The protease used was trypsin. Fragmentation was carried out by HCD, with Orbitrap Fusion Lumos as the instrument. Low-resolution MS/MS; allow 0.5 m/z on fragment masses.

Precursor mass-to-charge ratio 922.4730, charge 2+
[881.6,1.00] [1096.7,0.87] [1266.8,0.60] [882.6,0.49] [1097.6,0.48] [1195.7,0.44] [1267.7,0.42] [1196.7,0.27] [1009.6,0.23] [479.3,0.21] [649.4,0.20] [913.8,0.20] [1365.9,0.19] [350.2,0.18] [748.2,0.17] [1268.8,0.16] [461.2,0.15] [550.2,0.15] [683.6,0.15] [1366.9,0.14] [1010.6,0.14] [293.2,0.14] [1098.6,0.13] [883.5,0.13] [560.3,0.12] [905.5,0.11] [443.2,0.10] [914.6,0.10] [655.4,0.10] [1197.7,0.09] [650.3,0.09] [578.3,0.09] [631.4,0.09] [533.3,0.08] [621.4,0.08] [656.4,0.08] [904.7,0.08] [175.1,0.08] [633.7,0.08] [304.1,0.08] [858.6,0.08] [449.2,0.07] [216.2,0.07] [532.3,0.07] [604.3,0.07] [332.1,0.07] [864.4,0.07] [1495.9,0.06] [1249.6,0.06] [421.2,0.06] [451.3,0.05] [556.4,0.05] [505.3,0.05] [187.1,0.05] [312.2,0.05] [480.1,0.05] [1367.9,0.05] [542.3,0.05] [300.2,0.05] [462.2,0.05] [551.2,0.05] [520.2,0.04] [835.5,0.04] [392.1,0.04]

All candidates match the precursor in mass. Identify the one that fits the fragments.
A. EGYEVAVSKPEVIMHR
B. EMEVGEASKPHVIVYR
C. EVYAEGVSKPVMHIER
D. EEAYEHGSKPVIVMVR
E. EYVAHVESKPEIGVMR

Final answer: A, EGYEVAVSKPEVIMHR. A count of matched b and y ions gives 21 for A, 8 for B, 11 for C, 2 for D and 5 for E.

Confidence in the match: very strong, 99%
What each peak is: 175.1 (y1); 312.2 (y2); 443.2 (y3); 556.4 (y4); 655.4 (y5); 881.6 (y7); 1009.6 (y8); 505.3 (y8++); 1096.7 (y9); 1195.7 (y10); 1266.8 (y11); 1365.9 (y12); 683.6 (y12++); 748.2 (y13++); 187.1 (b2); 350.2 (b3); 479.3 (b4); 578.3 (b5); 649.4 (b6); 835.5 (b8); 864.4 (y7-NH3); 1249.6 (y11-NH3); 332.1 (b3-H2O); 461.2 (b4-H2O); 560.3 (b5-H2O); 631.4 (b6-H2O); 451.3 (a4); 550.2 (a5); 621.4 (a6); 913.8 (precursor-H2O++); 480.1 (b4 13C); 650.3 (b6 13C); 882.6 (y7 13C); 1010.6 (y8 13C); 1097.6 (y9 13C); 1196.7 (y10 13C); 1267.7 (y11 13C); 1366.9 (y12 13C)